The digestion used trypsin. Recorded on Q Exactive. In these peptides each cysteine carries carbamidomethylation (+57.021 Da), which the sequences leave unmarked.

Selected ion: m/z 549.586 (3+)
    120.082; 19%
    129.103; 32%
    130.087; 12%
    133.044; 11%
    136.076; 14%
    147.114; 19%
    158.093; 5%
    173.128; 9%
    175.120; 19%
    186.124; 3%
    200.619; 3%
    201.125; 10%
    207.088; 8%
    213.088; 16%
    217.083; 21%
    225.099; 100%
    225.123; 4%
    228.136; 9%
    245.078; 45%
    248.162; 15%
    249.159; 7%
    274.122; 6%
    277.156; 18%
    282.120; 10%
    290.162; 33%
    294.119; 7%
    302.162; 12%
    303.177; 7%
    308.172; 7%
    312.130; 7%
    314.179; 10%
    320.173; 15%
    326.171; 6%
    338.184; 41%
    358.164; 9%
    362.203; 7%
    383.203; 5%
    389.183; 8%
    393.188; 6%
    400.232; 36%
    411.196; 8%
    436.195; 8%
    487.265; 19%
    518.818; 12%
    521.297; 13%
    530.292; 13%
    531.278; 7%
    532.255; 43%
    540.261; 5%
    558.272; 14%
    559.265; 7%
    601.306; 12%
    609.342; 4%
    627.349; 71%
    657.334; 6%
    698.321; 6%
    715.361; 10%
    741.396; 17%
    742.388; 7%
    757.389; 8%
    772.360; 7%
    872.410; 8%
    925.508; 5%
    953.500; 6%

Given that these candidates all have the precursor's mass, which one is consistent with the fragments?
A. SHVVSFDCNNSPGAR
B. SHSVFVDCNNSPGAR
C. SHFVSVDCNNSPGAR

Choice B (SHSVFVDCNNSPGAR). Matching b and y ions: 10 for A, 13 for B and 11 for C.

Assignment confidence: firm
Explained peaks: 120.082 [immonium F] | 133.044 [immonium C(cam)] | 158.093 [y1-NH3] | 175.120 [y1] | 200.619 [y4++] | 207.088 [b2-H2O] | 225.099 [b2] | 294.119 [b3-H2O] | 303.177 [y3] | 312.130 [b3] | 383.203 [y4-NH3] | 393.188 [b4-H2O] | 400.232 [y4] | 411.196 [b4] | 487.265 [y5] | 540.261 [b5-H2O] | 558.272 [b5] | 601.306 [y6] | 657.334 [b6] | 698.321 [y7-NH3] | 715.361 [y7] | 772.360 [b7]